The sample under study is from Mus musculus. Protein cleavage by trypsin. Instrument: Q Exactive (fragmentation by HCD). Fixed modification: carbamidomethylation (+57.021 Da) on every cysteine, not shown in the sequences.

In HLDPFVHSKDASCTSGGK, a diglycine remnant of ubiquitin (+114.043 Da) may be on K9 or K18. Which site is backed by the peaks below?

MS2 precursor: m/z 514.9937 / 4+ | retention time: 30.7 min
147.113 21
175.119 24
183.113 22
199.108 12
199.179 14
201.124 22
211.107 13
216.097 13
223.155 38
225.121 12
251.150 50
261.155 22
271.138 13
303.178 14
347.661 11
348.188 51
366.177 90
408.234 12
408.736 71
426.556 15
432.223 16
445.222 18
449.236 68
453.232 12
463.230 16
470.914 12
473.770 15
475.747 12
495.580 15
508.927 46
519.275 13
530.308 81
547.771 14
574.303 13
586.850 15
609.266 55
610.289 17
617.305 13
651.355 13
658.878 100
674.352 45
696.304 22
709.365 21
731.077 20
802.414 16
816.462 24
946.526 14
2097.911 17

Checked against y4 at 348.188, y5 at 449.236 and y6 at 609.266: K9 fits, no fit for K18. Answer: K9 (HLDPFVHSK(+114.04)DASCTSGGK).

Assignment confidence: confident, 99%
Fragment ions: 147.113 is y1 | 223.155 is a2 | 225.121 is y5++ | 251.150 is b2 | 261.155 is y3 | 348.188 is y4 | 366.177 is b3 | 445.222 is b4-H2O | 449.236 is y5 | 463.230 is b4 | 609.266 is y6 | 696.304 is y7 | 709.365 is b6